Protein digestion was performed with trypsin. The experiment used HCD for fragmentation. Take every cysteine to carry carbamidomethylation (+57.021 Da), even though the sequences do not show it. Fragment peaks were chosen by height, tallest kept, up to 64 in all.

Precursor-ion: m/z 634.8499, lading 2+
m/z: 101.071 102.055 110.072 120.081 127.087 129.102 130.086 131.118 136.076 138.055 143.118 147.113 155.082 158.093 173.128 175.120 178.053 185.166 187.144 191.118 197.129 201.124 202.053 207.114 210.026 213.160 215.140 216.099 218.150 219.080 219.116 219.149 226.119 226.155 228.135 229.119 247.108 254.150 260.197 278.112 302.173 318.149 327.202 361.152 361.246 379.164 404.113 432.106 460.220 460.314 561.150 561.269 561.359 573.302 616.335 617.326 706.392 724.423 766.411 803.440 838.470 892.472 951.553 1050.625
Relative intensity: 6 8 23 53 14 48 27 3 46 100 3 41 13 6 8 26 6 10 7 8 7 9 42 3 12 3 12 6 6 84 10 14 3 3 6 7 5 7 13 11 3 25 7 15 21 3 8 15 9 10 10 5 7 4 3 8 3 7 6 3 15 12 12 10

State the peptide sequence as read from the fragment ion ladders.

The precursor is at m/z 634.8499, its charge is 2+, and its neutral mass is 1267.685 Da.

y ions, from the C-terminus, starting at water plus a proton (19.018):
y1 147.113: +128.095 = K
y2 260.197: +113.084 = L/I
y3 361.246: +101.049 = T
y4 460.314: +99.068 = V
y5 561.359: +101.045 = T
y6 724.423: +163.064 = Y
y7 838.470: +114.047 = N
y8 951.553: +113.083 = L/I
y9 1050.625: +99.072 = V
Beyond the last y ion, up to the whole peptide (MH+): 218.07 = a gap that fits A + M(+15.99), or M + S (order open)

The b ions, taken from the N-terminus, build up from a proton (1.007):
b2 219.080: +218.073 = a gap that fits A + M(+15.99), or M + S (order open)
b3 318.149: +99.069 = V

Partial sequence: [gap 218.073]VLNYTVTLK. Leu and Ile weigh the same, so both are written L.

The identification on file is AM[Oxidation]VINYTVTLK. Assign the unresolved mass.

The gap of 218.073 is AM[Oxidation], calculated 218.073.
The peptide's calculated mass is 1267.685 Da.

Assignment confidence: almost certain, 99%
Interpreted peaks:
m/z 129.102: y(1)-H2O
m/z 130.086: y(1)-NH3
m/z 136.076: Imm-Y
m/z 147.113: y(1)
m/z 155.082: b(2)-CH4SO
m/z 219.080: b(2)
m/z 254.150: b(3)-CH4SO
m/z 260.197: y(2)
m/z 302.173: internal TVT
m/z 318.149: b(3)
m/z 327.202: internal VIN
m/z 361.152: internal NYT-H2O
m/z 361.246: y(3)
m/z 379.164: internal NYT
m/z 460.314: y(4)
m/z 561.359: y(5)
m/z 724.423: y(6)
m/z 838.470: y(7)
m/z 951.553: y(8)
m/z 1050.625: y(9)